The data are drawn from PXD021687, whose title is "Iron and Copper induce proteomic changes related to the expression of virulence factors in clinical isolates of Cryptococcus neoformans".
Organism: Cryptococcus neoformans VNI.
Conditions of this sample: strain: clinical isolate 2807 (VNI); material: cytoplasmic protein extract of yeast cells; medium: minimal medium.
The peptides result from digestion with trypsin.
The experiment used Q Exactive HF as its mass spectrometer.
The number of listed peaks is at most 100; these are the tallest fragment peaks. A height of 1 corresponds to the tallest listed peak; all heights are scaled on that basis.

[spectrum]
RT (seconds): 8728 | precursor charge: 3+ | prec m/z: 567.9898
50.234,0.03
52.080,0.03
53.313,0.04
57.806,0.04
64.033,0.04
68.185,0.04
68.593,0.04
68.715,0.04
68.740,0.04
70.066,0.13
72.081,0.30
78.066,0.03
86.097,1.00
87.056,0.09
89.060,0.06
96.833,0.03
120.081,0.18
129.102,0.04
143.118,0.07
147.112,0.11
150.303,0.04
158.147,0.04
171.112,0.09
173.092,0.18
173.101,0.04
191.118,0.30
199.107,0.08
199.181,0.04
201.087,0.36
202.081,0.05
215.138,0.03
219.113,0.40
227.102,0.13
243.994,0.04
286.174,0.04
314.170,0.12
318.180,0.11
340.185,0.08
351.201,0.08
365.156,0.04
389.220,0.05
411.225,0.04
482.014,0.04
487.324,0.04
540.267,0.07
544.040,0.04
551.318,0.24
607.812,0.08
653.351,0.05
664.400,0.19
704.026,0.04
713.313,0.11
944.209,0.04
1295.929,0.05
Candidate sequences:
  AELPEIASNLLSLGFK: 0.90
Chemical formula: C78H128N18O24
Calculated mass: 1700.9349 Da
Precursor mass error: +7.4 ppm
Bonds covered: 9 of 15
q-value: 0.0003
Protein's organism: Cryptococcus neoformans
Neutral mass: 1700.948 Da
Annotated peaks: 70.066 [immonium P] | 86.097 [immonium L/I] | 87.056 [immonium N] | 120.081 [immonium F] | 129.102 [y1-H2O] | 143.118 [LG-CO internal] | 147.112 [y1] | 171.112 [LG internal] | 173.092 [a2] | 199.107 [PE-CO internal] | 201.087 [b2] | 202.081 [SN internal] | 227.102 [PE internal] | 286.174 [a3] | 314.170 [b3] | 318.180 [LGF internal] | 340.185 [ELP internal] | 351.201 [y3] | 411.225 [b4] | 540.267 [b5] | 551.318 [y5] | 653.351 [b6] | 664.400 [y6]